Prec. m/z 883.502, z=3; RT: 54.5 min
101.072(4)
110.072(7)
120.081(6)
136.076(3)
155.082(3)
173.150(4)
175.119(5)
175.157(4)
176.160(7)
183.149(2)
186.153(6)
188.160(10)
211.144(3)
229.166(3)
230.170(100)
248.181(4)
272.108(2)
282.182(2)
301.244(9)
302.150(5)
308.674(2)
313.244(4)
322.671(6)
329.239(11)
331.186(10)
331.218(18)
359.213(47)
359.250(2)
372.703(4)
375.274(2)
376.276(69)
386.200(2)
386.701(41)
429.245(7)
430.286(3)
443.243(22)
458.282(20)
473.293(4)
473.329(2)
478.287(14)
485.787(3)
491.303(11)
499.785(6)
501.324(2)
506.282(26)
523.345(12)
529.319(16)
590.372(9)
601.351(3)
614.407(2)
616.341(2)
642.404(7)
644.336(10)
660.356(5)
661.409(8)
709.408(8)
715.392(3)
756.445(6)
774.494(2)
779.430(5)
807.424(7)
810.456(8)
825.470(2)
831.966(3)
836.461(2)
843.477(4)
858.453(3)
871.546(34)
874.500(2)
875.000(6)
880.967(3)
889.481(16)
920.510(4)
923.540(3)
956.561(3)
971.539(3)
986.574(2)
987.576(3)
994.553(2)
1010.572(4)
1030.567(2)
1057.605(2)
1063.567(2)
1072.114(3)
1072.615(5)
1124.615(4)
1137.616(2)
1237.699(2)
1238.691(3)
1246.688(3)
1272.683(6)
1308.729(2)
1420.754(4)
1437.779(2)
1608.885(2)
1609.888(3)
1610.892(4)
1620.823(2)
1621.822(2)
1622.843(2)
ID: (+229.16)-EFPGFLE(+14.02)NQK(+229.16)DPLAVDK(+229.16)
Confidence: high, 90%
Competing matches: none in contention
Mods: a TMT 6/10/11-plex tag on the N-terminus, methylation on E7, a TMT 6/10/11-plex tag on K10 and a TMT 6/10/11-plex tag on K17
Elemental formula: C114[13C]12H197N24[15N]3O34
Calculated monoisotopic mass: 2647.4830 Da
Bonds covered: 13 of 16
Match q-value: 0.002
Measured neutral mass: 2647.484 Da
Residues the ladder does not order: P3-G4, N8-K10
Assigned peaks:
376.276  y(1)
491.303  y(2)
590.372  y(3)
661.409  y(4)
774.494  y(5)
871.546  y(6)
986.574  y(7)
1072.114  y(15)++
359.213  b(1)
506.282  b(2)
660.356  b(4)
807.424  b(5)
920.510  b(6)
1063.567  b(7)
831.966  b(10)++
889.481  b(11)++
994.553  b(13)++
359.250  y(1)-NH3
473.293  y(2)-H2O
880.967  b(11)-NH3++
331.218  a(1)
478.287  a(2)
779.430  a(5)
282.182  int PLA
302.150  int FPG
601.351  int QK(+229.16)D
715.392  int NQK(+229.16)D
101.072  imm. Q
120.081  imm. F
230.170  intact tag
987.576  y(7) isotope
1072.615  y(15)++ isotope

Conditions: This sample is of Mus musculus origin. Recorded for this sample: strain: C57BL/6 background; material: tibialis anterior muscle; health: mixed: healthy and Duchenne muscular dystrophy models; time: 16 weeks of age; multiplexed genotypes: wild type, mdx, mdx52 (3 mice each); fraction: IEF fraction 49. Peptides were produced with trypsin as the protease. For these measurements the instrument was Q Exactive and fragmentation was done by HCD.